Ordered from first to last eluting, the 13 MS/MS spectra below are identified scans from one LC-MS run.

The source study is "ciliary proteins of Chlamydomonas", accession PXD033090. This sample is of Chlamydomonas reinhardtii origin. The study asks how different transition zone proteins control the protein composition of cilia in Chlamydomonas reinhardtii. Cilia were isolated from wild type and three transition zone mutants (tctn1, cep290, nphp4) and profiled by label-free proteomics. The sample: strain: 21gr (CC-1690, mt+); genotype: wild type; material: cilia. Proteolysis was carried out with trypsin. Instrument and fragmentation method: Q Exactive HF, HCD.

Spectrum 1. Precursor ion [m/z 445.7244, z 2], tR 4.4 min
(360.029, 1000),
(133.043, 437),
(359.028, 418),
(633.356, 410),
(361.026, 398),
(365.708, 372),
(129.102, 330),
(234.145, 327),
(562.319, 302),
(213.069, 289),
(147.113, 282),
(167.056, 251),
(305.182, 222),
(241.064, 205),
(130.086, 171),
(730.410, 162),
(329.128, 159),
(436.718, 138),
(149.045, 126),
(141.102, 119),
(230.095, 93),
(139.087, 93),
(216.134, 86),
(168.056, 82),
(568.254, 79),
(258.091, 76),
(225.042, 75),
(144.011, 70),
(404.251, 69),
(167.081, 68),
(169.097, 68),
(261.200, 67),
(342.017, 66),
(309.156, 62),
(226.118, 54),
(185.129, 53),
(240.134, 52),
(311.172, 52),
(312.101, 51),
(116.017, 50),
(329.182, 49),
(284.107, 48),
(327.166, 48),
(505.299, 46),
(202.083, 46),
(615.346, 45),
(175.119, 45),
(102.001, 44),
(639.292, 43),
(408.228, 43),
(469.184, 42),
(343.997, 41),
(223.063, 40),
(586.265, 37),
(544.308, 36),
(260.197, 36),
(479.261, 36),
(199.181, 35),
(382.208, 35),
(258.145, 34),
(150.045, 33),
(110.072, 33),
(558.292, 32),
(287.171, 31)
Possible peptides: {"C[Carbamidomethyl]PAGTVASK": "99%"}
Fragment ions:
133.043 → a1
633.356 → y7
365.708 → y8(2+)
129.102 → y1-H2O
234.145 → y2
562.319 → y6
147.113 → y1
305.182 → y3
130.086 → y1-NH3
730.410 → y8
329.128 → b3
436.718 → p-H2O(2+)
141.102 → int. PA-CO
230.095 → a2
216.134 → y2-H2O
568.254 → b6-H2O
258.091 → b2
404.251 → y4
169.097 → int. PA
226.118 → int. PAG
240.134 → int. GTV-H2O
329.182 → int. AGTV
327.166 → int. PAGT
505.299 → y5
615.346 → y7-H2O
639.292 → b7-H2O
469.184 → b5-H2O
586.265 → b6
544.308 → y6-H2O
258.145 → int. GTV
287.171 → y3-H2O

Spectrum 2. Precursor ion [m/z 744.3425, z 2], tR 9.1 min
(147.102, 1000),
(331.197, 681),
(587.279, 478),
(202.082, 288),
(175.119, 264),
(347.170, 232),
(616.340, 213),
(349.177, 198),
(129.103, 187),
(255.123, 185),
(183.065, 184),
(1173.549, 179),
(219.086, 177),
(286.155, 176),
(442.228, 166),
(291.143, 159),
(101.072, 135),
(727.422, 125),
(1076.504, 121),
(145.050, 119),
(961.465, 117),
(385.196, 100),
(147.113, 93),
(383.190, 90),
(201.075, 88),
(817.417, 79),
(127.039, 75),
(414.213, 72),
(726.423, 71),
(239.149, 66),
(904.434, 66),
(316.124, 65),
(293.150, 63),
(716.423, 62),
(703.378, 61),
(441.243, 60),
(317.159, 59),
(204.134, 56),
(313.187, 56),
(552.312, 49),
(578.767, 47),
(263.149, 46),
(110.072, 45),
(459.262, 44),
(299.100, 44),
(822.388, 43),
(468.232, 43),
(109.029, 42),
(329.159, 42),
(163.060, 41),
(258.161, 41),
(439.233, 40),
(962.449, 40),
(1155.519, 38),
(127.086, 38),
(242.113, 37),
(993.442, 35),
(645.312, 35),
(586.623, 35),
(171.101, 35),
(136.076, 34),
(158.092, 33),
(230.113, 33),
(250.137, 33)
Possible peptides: {"SNNPNGSNSPGSSLR": "90%"}
Fragment ions:
202.082 → b2
175.119 → y1
616.340 → y6
961.465 → y10
817.417 → y8
316.124 → b3
703.378 → y7
299.100 → b3-NH3
158.092 → y1-NH3

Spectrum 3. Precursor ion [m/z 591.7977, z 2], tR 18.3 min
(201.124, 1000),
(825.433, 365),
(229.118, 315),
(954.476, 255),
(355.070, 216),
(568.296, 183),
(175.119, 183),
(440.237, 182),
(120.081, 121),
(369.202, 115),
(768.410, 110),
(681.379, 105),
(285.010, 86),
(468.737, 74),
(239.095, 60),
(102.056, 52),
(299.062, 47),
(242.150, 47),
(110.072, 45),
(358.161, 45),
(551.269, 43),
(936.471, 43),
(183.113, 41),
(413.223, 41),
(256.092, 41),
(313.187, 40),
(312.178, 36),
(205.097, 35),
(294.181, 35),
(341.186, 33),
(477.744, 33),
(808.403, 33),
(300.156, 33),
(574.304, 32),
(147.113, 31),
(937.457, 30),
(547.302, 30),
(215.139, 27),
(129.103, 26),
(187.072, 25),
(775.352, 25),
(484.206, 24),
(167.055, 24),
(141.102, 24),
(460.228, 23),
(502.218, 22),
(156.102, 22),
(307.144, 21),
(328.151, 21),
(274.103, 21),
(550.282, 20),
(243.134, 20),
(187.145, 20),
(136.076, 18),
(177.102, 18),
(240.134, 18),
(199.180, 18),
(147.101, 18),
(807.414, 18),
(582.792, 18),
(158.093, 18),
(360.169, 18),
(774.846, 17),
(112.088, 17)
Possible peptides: {"DLEGSLQAGHR": "99%"}
Fragment ions:
201.124 → a2
825.433 → y8
229.118 → b2
954.476 → y9
568.296 → y5
175.119 → y1
440.237 → y4
369.202 → y3
768.410 → y7
681.379 → y6
468.737 → y9-H2O(2+)
102.056 → imm. E
242.150 → int. LQ
110.072 → imm. H
358.161 → b3
551.269 → y5-NH3
936.471 → y9-H2O
413.223 → y8(2+)
256.092 → int. EGS-H2O
313.187 → int. LQA
312.178 → y2
477.744 → y9(2+)
808.403 → y8-NH3
300.156 → int. LEG
937.457 → y9-NH3
215.139 → int. LE-CO
187.072 → int. EG
484.206 → b5-H2O
502.218 → b5
274.103 → int. EGS
243.134 → int. LE
582.792 → p-H2O(2+)
158.093 → y1-NH3
112.088 → imm. R-NH3

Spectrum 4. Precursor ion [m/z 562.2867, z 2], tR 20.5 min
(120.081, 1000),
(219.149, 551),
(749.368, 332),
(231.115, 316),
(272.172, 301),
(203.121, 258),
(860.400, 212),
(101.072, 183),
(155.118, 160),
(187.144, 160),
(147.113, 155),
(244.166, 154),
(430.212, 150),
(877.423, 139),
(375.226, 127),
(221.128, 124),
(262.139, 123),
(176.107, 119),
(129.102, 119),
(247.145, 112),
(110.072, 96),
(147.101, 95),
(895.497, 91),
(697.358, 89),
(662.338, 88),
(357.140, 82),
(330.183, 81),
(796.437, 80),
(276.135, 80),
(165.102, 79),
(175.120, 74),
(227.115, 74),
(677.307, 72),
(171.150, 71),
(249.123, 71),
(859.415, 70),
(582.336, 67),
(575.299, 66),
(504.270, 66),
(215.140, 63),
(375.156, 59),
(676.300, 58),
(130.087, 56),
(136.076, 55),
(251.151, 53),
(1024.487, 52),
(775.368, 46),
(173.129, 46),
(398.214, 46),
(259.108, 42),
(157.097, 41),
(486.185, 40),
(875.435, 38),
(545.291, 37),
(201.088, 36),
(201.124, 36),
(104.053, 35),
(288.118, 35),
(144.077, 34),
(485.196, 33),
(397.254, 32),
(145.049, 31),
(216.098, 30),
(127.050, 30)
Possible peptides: {"VFQSSAELDK": "99%"}
Fragment ions:
120.081 → imm. F
219.149 → a2
749.368 → y7
860.400 → y8-NH3
101.072 → imm. Q
147.113 → y1
430.212 → y8-H2O(2+)
877.423 → y8
375.226 → y3
262.139 → y2
129.102 → y1-H2O
247.145 → b2
662.338 → y6
276.135 → int. FQ
859.415 → y8-H2O
575.299 → y5
504.270 → y4
130.087 → y1-NH3
1024.487 → y9
201.088 → int. AE
288.118 → int. SAE
216.098 → int. QS

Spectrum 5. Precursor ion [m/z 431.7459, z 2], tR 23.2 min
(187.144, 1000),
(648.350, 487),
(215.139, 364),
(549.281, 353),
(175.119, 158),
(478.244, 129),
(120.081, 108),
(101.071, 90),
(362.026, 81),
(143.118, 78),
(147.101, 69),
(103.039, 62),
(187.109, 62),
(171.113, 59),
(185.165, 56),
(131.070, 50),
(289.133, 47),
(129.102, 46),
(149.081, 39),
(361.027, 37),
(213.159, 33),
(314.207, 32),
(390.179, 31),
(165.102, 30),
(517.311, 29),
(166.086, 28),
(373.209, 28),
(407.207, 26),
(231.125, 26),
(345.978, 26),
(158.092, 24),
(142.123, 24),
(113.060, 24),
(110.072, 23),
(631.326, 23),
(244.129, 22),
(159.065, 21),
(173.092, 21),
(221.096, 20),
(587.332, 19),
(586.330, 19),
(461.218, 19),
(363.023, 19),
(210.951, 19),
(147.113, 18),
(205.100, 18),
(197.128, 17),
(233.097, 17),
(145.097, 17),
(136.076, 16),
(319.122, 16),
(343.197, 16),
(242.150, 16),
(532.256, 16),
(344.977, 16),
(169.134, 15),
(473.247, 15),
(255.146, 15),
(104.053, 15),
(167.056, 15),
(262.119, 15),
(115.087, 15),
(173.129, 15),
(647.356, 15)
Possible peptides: {"TLVAATMR": "99%"}
Fragment ions:
187.144 → a2
648.350 → y6
215.139 → b2
549.281 → y5
175.119 → y1
478.244 → y4
143.118 → int. VA-CO
171.113 → int. VA
185.165 → int. LV-CO
289.133 → y2-NH3
213.159 → int. LV
314.207 → b3
390.179 → y3-NH3
407.207 → y3
158.092 → y1-NH3
631.326 → y6-NH3
244.129 → int. AAT
173.092 → int. AT
461.218 → y4-NH3
205.100 → int. TM-CO
197.128 → b2-H2O
233.097 → int. TM
145.097 → int. AT-CO
343.197 → int. VAAT
242.150 → int. VAA
532.256 → y5-NH3
104.053 → imm. M

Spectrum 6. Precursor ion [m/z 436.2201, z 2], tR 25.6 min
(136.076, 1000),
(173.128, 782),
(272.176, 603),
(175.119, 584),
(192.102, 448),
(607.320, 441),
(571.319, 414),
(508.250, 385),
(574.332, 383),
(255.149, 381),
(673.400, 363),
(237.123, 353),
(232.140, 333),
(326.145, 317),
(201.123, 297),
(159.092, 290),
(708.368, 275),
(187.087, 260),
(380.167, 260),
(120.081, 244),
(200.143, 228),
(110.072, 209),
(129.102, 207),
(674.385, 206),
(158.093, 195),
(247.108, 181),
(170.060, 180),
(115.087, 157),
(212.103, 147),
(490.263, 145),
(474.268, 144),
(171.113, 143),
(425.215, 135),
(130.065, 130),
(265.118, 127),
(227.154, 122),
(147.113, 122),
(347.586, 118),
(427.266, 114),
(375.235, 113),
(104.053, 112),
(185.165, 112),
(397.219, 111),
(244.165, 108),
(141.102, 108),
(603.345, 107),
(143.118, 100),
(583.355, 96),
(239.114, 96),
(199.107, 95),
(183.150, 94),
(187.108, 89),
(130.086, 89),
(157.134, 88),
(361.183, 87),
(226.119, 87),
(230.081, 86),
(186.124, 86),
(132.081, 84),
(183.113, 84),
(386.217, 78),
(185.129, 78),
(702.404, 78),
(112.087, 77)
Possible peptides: {"YTVFEGR": "99%"}
Fragment ions:
136.076 → imm. Y
175.119 → y1
607.320 → y5
508.250 → y4
237.123 → a2
232.140 → y2
708.368 → y6
120.081 → imm. F
158.093 → y1-NH3
247.108 → b2-H2O
265.118 → b2
361.183 → y3
112.087 → imm. R-NH3

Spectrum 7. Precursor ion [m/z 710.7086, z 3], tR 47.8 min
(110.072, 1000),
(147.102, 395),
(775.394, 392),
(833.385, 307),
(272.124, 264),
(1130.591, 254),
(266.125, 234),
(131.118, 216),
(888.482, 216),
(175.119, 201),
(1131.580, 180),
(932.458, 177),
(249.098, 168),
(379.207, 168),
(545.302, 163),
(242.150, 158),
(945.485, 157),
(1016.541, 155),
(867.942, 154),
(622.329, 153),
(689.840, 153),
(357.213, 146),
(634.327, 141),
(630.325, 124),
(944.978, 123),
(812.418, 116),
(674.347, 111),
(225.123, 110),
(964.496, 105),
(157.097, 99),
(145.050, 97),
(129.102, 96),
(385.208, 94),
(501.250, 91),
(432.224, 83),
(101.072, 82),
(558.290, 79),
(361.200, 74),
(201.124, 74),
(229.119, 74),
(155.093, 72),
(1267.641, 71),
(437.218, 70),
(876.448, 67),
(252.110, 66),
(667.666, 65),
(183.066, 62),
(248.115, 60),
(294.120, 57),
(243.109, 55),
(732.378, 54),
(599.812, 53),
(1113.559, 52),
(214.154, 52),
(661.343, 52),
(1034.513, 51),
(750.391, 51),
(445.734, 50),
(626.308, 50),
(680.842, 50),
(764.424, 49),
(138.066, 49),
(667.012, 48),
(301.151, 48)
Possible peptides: {"LQHQATALHNQITEIQER": "99%"}
Fragment ions:
110.072 → imm. H
775.394 → y6
1130.591 → y9
266.125 → int. QH
888.482 → y7
175.119 → y1
379.207 → b3
545.302 → y4
242.150 → b2
945.485 → y16(2+)+i
1016.541 → y8
867.942 → y15-NH3(2+)
357.213 → int. ATAL
634.327 → y10(2+)
630.325 → y16(3+)
944.978 → y16(2+)
812.418 → y14(2+)
674.347 → y5
225.123 → b2-NH3
432.224 → y3
101.072 → imm. Q
361.200 → b3-H2O
1267.641 → y10
876.448 → y15(2+)
252.110 → int. HN
243.109 → int. NQ
732.378 → b7-H2O
1113.559 → y9-NH3
214.154 → a2
661.343 → b6-H2O
750.391 → b7
301.151 → int. QAT

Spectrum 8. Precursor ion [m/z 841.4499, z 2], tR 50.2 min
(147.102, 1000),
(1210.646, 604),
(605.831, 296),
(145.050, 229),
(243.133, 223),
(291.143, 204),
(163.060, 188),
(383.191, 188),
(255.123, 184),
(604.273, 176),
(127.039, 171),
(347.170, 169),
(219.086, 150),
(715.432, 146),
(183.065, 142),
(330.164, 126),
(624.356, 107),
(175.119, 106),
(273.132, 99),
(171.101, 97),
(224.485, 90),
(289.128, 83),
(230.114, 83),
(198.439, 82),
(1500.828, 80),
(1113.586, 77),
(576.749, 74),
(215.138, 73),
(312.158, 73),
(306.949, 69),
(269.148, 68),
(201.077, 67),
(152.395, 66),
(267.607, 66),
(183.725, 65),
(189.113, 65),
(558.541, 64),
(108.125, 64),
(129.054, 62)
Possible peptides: {"LESAAPSTTSLHGAALR": "90%"}
Fragment ions:
1210.646 → y12
605.831 → y12(2+)
243.133 → b2
383.191 → b4-H2O
330.164 → b3
624.356 → y6
175.119 → y1
230.114 → int. SAA
1113.586 → y11
215.138 → a2
312.158 → b3-H2O

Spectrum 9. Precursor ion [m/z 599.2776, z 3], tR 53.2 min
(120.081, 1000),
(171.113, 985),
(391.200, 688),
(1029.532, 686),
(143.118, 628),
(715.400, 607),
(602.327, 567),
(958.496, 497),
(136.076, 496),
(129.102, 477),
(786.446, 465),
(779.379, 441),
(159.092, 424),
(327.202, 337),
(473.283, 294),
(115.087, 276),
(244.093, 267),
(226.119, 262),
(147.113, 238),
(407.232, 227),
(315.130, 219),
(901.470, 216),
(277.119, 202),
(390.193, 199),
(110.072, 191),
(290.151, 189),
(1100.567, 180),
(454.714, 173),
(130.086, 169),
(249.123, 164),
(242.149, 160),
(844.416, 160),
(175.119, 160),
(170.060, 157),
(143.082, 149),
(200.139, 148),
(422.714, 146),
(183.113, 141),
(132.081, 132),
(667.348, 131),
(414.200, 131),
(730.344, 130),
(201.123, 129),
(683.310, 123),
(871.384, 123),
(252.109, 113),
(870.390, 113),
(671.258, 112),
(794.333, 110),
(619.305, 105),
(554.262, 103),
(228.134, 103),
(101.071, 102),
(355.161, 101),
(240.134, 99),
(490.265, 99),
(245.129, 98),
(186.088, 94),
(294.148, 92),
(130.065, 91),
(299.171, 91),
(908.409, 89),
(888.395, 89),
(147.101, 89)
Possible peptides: {"WYNHSLSPQEYPM[Oxidation]K": "90%"}
Fragment ions:
391.200 → y3
136.076 → imm. Y
129.102 → y1-H2O
159.092 → imm. W
327.202 → y3-CH4SO
147.113 → y1
277.119 → y2-NH3
110.072 → imm. H
454.714 → y7(2+)
130.086 → y1-NH3
844.416 → y7-CH4SO
422.714 → y7-CH4SO(2+)
683.310 → y5
871.384 → b7-NH3
870.390 → b7-H2O
671.258 → b5-NH3
794.333 → y6-NH3
619.305 → y5-CH4SO
554.262 → y4
101.071 → imm. Q
355.161 → int. PQE
490.265 → y4-CH4SO
294.148 → y2
908.409 → y7
888.395 → b7

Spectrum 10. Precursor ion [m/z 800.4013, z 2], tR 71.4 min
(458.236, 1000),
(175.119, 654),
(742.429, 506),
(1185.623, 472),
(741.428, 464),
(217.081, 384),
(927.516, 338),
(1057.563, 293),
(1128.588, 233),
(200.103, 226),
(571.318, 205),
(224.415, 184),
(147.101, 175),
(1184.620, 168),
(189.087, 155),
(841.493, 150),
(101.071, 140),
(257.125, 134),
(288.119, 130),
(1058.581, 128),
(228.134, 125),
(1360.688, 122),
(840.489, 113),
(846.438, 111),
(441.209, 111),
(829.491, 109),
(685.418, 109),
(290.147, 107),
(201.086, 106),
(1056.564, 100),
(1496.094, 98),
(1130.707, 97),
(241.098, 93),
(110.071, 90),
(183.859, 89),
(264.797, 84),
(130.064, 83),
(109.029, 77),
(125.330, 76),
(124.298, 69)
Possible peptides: {"TDAQGAESVGLLPADR": "99%"}
Fragment ions:
458.236 → y4
175.119 → y1
741.428 → y7
217.081 → b2
927.516 → y9
200.103 → int. AQ
571.318 → y5
1184.620 → y12
189.087 → a2
101.071 → imm. Q
257.125 → int. AQG
288.119 → b3
840.489 → y8
441.209 → y4-NH3
290.147 → y2
201.086 → int. AE
1056.564 → y10

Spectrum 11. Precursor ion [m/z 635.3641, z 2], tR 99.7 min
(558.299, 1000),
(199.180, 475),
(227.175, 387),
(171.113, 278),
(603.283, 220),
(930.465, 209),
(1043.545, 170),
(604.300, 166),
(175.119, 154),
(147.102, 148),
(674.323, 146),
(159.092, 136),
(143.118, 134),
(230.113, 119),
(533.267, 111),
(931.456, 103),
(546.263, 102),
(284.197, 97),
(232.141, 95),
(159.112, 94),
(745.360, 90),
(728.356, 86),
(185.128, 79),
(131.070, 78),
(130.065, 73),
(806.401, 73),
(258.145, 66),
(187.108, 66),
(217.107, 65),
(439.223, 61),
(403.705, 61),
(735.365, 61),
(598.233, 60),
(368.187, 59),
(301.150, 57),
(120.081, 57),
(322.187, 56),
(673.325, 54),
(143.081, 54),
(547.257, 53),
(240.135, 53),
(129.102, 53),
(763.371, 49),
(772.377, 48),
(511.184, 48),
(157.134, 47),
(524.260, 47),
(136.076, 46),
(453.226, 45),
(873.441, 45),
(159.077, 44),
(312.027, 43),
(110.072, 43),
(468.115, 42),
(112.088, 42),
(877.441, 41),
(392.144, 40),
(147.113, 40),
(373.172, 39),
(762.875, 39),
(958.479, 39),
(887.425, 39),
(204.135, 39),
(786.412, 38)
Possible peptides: {"ILLGSLDPGAASR": "99%"}
Fragment ions:
558.299 → y6
199.180 → a2
227.175 → b2
930.465 → y10
1043.545 → y11
175.119 → y1
230.113 → int. AAS
284.197 → int. LLG
258.145 → int. LGS
673.325 → y7
240.135 → int. LGS-H2O
873.441 → y9
112.088 → imm. R-NH3
373.172 → int. GSLD
786.412 → y8

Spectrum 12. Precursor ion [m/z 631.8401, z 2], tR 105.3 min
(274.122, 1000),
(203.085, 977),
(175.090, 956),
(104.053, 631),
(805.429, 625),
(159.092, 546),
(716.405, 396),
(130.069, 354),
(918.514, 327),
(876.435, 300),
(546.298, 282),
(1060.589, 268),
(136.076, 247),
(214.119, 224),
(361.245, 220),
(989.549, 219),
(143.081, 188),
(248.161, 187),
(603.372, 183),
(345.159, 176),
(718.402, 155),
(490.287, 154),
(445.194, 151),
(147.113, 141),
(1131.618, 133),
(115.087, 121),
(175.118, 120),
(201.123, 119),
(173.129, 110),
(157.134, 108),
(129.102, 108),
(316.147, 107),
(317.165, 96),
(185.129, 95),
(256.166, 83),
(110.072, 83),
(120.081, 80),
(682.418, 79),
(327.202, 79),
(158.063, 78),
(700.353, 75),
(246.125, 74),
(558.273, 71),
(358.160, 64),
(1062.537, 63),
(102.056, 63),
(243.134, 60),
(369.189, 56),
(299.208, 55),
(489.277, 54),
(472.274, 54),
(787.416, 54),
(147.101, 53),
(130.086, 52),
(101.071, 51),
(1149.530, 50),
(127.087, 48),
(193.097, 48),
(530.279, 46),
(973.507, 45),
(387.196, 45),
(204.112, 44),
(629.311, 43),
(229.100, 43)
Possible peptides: {"MAAALSDLELTK": "99%"}
Fragment ions:
274.122 → b3
203.085 → b2
175.090 → a2
104.053 → imm. M
805.429 → y7
918.514 → y8
1060.589 → y10
214.119 → int. AAA
361.245 → y3
989.549 → y9
143.081 → int. AA
248.161 → y2
603.372 → y5
345.159 → b4
718.402 → y6
490.287 → y4
445.194 → int. SDLE
147.113 → y1
1131.618 → y11
115.087 → int. AA-CO
201.123 → int. LS
173.129 → int. LS-CO
157.134 → int. AL-CO
129.102 → y1-H2O
317.165 → a4
185.129 → int. AL
256.166 → int. AAL
327.202 → int. AAAL
246.125 → a3
358.160 → int. DLE
102.056 → imm. E
243.134 → int. LE
472.274 → y4-H2O
787.416 → y7-H2O
130.086 → y1-NH3

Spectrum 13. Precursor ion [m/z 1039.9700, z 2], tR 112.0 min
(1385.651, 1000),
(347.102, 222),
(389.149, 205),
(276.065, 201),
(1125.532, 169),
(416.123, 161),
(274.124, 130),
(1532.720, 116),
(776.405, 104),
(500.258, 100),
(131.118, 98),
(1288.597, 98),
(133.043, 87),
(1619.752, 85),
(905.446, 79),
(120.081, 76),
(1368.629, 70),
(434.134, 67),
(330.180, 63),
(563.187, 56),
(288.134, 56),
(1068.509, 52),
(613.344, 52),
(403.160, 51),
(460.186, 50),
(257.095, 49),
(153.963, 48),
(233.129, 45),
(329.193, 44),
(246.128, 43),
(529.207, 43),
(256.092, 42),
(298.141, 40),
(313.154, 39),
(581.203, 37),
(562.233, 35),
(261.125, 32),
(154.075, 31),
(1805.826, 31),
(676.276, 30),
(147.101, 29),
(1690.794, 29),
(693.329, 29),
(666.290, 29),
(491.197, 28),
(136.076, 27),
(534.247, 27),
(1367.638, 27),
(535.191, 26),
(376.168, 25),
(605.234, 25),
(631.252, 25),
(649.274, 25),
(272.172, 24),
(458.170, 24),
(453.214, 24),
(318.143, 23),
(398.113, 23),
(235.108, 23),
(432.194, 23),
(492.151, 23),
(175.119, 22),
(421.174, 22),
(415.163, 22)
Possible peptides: {"IC[Carbamidomethyl]DASFPYGYEYLGNGPR": "99%"}
Fragment ions:
1385.651 → y12
347.102 → int. C[Carbamidomethyl]DA
389.149 → b3
276.065 → int. C[Carbamidomethyl]D
1125.532 → y10
274.124 → b2
1532.720 → y13
776.405 → y7
500.258 → y5
1288.597 → y11
133.043 → imm. C(cam)
1619.752 → y14
905.446 → y8
120.081 → imm. F
1368.629 → y12-NH3
434.134 → int. C[Carbamidomethyl]DAS
1068.509 → y9
613.344 → y6
460.186 → b4
233.129 → int. PY-CO
329.193 → y3
246.128 → a2
529.207 → b5-H2O
261.125 → int. PY
1805.826 → y16
676.276 → b6-H2O
1690.794 → y15
693.329 → y12(2+)
136.076 → imm. Y
1367.638 → y12-H2O
272.172 → y2
318.143 → int. PYG
235.108 → int. SF
432.194 → a4
175.119 → y1
421.174 → int. DASF